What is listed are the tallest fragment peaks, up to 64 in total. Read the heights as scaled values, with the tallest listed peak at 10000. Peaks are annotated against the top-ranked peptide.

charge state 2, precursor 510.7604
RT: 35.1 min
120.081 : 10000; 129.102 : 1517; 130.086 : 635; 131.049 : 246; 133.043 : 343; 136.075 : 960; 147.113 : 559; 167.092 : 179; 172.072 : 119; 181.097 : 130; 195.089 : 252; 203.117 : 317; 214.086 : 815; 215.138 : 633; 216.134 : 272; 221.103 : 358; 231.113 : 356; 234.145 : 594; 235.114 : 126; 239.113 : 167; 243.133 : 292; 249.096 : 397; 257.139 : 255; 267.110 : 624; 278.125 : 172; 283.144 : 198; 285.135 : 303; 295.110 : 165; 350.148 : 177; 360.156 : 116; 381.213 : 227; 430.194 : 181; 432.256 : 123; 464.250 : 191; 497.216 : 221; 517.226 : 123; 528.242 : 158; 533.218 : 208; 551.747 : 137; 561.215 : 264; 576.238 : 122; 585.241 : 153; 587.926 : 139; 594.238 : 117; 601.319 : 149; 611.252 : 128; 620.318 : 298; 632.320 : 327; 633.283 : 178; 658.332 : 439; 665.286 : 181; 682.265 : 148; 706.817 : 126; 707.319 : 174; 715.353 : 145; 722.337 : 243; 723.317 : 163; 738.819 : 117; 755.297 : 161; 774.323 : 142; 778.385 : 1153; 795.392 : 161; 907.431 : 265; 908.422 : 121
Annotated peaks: 215.138 a2, 243.133 b2, 432.256 y4, 620.318 y6, 778.385 y8, 907.431 y9
Suggested sequence: LEGTGMLSGR
Match probability: 90%
Modified residues: none | Molecular formula: C41H73N13O15S | Theoretical neutral mass: 1019.5070 Da | From protein: Apolipoprotein Ba (apoba, A0A8C4DSJ0) | Position in protein: 1380-1389 | Species: Dicentrarchus labrax | Neutral mass: 1019.506 Da | Order taken from the database: G3-T4, G5-M6, L7-R10

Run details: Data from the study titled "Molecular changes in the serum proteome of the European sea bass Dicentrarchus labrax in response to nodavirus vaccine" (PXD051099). The sample under study is from Dicentrarchus labrax. Sample details: material: blood serum. Proteolysis was carried out with trypsin. The instrument was Orbitrap Exploris 480.